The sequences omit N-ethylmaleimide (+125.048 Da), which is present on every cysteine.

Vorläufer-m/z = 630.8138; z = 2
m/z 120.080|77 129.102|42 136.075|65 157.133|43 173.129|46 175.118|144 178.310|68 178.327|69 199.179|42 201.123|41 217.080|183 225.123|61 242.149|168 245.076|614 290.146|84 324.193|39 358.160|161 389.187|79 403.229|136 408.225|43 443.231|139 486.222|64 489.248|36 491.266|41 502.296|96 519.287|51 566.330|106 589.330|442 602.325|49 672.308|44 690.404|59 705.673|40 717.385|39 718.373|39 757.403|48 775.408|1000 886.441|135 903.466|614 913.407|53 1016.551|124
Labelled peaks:
y(1) +R	175.118
y(2) +D	290.146
y(3) +I	403.229
y(4) +V	502.296
y(5) +S	589.330
y(6) +W	775.408
y(7) +Q	903.466
y(8) +I	1016.551
b(2) +DE	245.076
b(3) +I	358.160
b(4) +Q	486.222
y(6)-H2O	757.403
y(7)-NH3	886.441
y(7)-H2O^2	443.231
a(2)	217.080
int. IQ	242.149
Peptide: DEIQWSVIDR
Confidence: near certain
Matched intensity: 77%
Measured neutral mass: 1259.613 Da
Stretches of unproven order: D1-E2

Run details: Organisms in this study: Yarrowia lipolytica and Rhodotorula toruloides. Conditions of this sample: strain: IFO0880; material: cells; method: label-free data-dependent acquisition, Orbitrap Fusion Lumos. The sample was digested using trypsin. The data were collected using HCD fragmentation.